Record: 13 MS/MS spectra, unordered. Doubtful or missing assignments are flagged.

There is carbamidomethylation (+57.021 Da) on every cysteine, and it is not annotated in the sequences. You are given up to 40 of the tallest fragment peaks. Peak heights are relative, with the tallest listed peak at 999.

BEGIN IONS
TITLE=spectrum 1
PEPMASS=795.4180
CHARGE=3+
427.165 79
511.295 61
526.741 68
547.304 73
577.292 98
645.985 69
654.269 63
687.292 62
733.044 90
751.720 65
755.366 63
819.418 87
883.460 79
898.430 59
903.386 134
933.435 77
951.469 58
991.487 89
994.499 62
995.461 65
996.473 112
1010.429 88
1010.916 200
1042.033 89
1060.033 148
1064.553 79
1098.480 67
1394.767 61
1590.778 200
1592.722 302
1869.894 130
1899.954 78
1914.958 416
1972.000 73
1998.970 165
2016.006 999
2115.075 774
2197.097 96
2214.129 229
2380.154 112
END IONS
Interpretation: VAVVTYNNEVTTEIRFADSKK
Chance of being right: 90%
Chemical formula: C105H170N28O35; Mass error: -2.6 ppm; Taxon: Mus musculus; Order taken from the database: V1-A2, Y6-E9, V10-T12, E13-K21
Fragment annotation:
y9 2+ 547.304
y12 1394.767
y16 1914.958
y17-NH3 1998.970
y17 2016.006
y18 2115.075
y19 2214.129

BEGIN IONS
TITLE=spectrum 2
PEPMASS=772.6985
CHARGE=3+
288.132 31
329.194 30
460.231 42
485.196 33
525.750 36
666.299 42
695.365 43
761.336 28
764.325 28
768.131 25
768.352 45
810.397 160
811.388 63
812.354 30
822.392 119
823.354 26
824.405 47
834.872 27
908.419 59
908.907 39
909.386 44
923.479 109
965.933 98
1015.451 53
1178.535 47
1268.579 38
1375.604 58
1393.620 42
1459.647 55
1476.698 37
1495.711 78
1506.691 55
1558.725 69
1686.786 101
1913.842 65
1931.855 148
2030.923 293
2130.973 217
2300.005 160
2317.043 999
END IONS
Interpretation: KPGMFFNPEESELDLTYGNK
Chance of being right: 90%
Chemical formula: C104H154N24O34S; Mass error: -1.9 ppm; Taxon: Mus musculus; Order taken from the database: K1-N7, E10-E12, L15-K20
Fragment annotation:
b8 2+ 460.231
y6 695.365
y7 810.397
b7 822.392
y8 923.479
y11 1268.579
b12-H2O 1375.604
b12 1393.620
y13-H2O 1476.698
b13 1506.691

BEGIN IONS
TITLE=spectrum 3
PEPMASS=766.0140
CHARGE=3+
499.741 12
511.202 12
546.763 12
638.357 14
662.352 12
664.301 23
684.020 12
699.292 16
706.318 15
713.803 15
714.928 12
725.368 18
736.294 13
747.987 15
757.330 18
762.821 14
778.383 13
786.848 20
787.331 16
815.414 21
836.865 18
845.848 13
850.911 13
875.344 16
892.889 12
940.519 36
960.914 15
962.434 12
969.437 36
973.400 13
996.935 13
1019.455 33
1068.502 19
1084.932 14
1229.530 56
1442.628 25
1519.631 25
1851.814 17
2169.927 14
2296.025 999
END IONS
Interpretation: KEEKEEAGPDDVDEFMAAASK
Chance of being right: 90%
Chemical formula: C96H150N24O39S; Mass error: -0.5 ppm; Taxon: Mus musculus; Order taken from the database: K1-P9, F15-A17, A18-K21
Fragment annotation:
b9 2+ 499.741
b12 2+ 664.301
y7 725.368
b17 2+ 960.914
y9 969.437
y10 1068.502
b13 1442.628
precursor 2296.025

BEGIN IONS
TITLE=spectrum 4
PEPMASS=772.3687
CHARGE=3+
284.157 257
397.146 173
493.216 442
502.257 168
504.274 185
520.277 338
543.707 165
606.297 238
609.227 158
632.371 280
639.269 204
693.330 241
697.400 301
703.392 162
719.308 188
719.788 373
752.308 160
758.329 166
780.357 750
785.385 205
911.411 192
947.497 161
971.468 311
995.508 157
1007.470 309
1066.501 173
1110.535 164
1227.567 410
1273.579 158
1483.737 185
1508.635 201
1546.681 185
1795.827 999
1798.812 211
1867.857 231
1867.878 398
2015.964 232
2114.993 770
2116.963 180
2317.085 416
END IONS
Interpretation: SLTFAPCHMGEHSDILCIVK
Chance of being right: 60%
Fragment annotation:
b3-H2O 284.157
b5 520.277
y5 632.371
b13-H2O 2+ 719.308
y17 2+ 1007.470
y15 1795.827
y18 2114.993

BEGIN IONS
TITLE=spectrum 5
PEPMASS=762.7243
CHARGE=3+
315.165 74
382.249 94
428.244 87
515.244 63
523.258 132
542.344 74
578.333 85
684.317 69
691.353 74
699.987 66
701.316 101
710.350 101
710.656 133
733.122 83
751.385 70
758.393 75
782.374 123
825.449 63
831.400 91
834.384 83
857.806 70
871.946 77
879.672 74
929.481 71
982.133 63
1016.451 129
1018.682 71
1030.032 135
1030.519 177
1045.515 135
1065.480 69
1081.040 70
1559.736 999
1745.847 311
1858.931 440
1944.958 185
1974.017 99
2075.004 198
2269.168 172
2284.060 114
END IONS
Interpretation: LNSLLSVPEKCPEQGGMIWK
Chance of being right: 90%
Chemical formula: C101H164N26O30S2; Mass error: -1.6 ppm; Taxon: Mus musculus; Order taken from the database: L1-N2, S6-V7, P8-C11, P12-Q14, G15-K20
Fragment annotation:
b3 315.165
b4 428.244
y9 2+ 523.258
y6 691.353
y18 2+ 1030.032
y9 1045.515
y13 1559.736
y15 1745.847
y16 1858.931

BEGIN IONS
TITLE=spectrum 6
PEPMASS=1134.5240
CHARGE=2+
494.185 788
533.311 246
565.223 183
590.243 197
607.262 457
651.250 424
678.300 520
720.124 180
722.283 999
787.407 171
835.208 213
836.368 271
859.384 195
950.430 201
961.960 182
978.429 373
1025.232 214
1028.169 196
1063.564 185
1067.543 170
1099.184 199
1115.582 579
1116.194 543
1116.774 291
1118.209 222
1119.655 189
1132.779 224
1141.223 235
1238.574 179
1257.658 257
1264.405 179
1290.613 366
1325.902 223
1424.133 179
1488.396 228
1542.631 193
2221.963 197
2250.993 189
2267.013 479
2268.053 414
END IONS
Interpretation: CWFLAWNPSGTLLASCGGDR
Chance of being right: 90%
Chemical formula: C100H146N28O29S2; Mass error: +3.6 ppm; Taxon: Mus musculus; Order taken from the database: C1-F3, W6-N7, P8-L13, S15-R20
Fragment annotation:
b3 494.185
b4 607.262
y6 651.250
b5 678.300
y7 722.283
a7 950.430
b7 978.429
y13 1290.613

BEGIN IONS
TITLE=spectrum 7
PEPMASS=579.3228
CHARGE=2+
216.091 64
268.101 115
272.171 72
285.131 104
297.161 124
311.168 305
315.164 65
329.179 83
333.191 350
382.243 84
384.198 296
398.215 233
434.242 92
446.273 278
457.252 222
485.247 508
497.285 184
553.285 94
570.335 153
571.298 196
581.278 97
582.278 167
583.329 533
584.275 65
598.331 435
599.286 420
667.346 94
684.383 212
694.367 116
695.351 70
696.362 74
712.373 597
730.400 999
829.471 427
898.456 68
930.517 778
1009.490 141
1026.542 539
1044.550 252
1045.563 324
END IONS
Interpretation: INTVFHIWK
Chance of being right: 99%
Chemical formula: C57H84N14O12; Mass error: -7.1 ppm; Taxon: Mus musculus; Order taken from the database: W8-K9
Fragment annotation:
internal-FH 285.131
b3-H2O 311.168
internal-NTV 315.164
b3 329.179
y2 333.191
internal-VFH 384.198
internal-FHI 398.215
y3 446.273
y7-NH3 2+ 457.252
internal-TVFH 485.247
internal-VFHI 497.285
y4 583.329
a6 684.383
b6-H2O 694.367
b6-NH3 695.351
b6 712.373
y5 730.400
y6 829.471
y7 930.517
y8-H2O 1026.542
y8 1044.550

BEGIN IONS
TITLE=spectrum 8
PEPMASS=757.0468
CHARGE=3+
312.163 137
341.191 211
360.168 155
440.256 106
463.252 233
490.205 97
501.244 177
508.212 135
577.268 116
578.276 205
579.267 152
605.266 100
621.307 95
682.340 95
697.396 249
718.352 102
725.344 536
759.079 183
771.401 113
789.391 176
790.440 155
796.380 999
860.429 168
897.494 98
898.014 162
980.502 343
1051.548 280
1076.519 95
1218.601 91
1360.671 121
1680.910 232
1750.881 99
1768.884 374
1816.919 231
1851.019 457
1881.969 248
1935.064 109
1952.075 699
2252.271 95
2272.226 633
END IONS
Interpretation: AANMIPAHDSPLAALAFDASGTK
Chance of being right: 90%
Chemical formula: C99H157N27O32S; Mass error: -1.0 ppm; Taxon: Mus musculus; Order taken from the database: A1-M4, P6-L12, A19-K23
Fragment annotation:
y5 463.252
b5 501.244
internal-PAHDS 508.212
y6 578.276
internal-PAHDSP 605.266
y7 725.344
y8 796.380
y10 980.502
y11 1051.548
b12 1218.601
b14 1360.671
y18-H2O 1750.881
y18 1768.884
y19 1881.969

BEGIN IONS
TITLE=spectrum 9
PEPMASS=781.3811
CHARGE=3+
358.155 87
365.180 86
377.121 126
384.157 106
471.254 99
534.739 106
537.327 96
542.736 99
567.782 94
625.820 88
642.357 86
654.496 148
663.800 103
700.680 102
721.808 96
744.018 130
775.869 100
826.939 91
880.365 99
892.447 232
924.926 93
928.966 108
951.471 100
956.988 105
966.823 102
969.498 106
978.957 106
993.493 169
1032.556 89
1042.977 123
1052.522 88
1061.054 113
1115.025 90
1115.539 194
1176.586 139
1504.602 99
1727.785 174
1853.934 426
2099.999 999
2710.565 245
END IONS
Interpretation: IEDMAMMTHLHEPGVLYNLK
Chance of being right: 90%
Chemical formula: C103H164N26O30S3; Mass error: -2.3 ppm; Taxon: Mus musculus; Order taken from the database: A5-K20
Fragment annotation:
b3 358.155
y19 2+ 1115.025
y16 1853.934
y18 2099.999

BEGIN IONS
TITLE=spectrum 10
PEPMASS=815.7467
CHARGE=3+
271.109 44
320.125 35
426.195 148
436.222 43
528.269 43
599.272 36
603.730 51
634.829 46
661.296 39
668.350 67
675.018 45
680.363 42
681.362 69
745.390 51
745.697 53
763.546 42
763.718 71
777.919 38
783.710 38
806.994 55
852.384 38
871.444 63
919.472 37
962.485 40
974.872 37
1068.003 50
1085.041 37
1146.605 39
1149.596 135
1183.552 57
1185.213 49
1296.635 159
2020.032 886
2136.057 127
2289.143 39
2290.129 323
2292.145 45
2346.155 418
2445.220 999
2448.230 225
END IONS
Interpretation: VGGPDPSGPQGHPLPSSQQLTGGFK
Chance of being right: 90%
Chemical formula: C107H165N31O35; Mass error: +4.0 ppm; Taxon: Mus musculus; Order taken from the database: G3-D5, P6-H12, P15-K25
Fragment annotation:
b5 426.195
y13 2+ 680.363
y23 3+ 763.718
b23-NH3 2+ 1068.003
y11 1149.596
b13 1183.552
b14 1296.635
y20 2020.032
y23 2289.143
y24 2346.155
precursor 2445.220

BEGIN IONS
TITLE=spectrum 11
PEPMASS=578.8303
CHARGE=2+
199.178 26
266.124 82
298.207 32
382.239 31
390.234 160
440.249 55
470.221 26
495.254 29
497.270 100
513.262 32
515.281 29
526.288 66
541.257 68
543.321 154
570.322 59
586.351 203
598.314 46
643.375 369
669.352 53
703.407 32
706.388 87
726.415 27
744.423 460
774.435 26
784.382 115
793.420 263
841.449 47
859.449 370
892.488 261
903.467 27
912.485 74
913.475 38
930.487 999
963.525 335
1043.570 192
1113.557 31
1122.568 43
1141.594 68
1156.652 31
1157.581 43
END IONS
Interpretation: LLADTGPVKDK
Chance of being right: 99%
Chemical formula: C51H89N13O17; Mass error: -3.4 ppm; Taxon: Mus musculus; Order taken from the database: P7-V8, K9-K11
Fragment annotation:
a2 199.178
y3 390.234
internal-PVKD 440.249
precursor-NH3 2+ 570.322
y5 586.351
y6 643.375
y7-H2O 726.415
y7 744.423
y8 859.449
y9 930.487
y10 1043.570
precursor 1156.652

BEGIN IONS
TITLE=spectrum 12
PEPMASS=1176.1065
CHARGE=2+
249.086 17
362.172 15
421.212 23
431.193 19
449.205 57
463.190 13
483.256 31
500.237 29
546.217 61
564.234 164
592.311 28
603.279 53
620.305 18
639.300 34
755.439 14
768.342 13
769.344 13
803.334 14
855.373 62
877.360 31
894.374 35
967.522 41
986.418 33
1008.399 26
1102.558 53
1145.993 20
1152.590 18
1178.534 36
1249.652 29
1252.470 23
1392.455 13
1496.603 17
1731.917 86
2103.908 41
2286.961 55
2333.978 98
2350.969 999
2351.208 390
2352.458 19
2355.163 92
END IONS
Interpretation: GNTYALPTGQVPGQPDPLELQR
Chance of being right: 60%
Fragment annotation:
a6 592.311
b6-NH3 603.279
b6 620.305
y6 755.439
y8 967.522
b11 1102.558
y10 1152.590
y11 1249.652
y16 1731.917
precursor 2351.208

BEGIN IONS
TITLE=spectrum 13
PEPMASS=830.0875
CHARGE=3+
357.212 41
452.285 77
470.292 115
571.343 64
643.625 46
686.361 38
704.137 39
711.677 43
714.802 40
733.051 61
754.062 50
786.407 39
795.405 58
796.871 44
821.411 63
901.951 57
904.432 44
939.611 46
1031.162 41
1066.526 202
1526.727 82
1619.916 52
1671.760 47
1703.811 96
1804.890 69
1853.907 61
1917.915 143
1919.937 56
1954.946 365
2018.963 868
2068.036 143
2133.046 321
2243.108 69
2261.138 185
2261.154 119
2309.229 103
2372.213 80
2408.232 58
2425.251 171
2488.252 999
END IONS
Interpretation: DLKITDVIM[+15.9949]AFQAMCRGYLAR
Chance of being right: 45%
Not ruled out: DLKITDVIMAFQAM[+15.9949]CRGYLAR (45%)
Same sequence; the site is what is uncertain.
Taxon: Mus musculus
Fragment annotation under the best match:
b3 357.212
b4-H2O 452.285
b4 470.292
b5 571.343
b6 686.361
y15 2+ 901.951
y18 2+ 1066.526
y13-CH4SO 1526.727
y14 1703.811
y16-CH4SO 1853.907
y16 1917.915
y17 2018.963
y18-CH4SO 2068.036
b19 2243.108
y20-CH4SO 2309.229
precursor 2488.252

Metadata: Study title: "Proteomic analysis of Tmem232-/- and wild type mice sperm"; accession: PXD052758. This one is from Mus musculus. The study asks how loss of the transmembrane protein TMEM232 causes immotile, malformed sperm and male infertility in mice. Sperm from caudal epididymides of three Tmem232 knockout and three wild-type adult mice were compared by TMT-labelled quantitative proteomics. Proteins were proteolysed with trypsin. The mass spectrometer used for acquisition was timsTOF Pro. Fragments with a clear isotope pattern were recalculated as singly charged ions.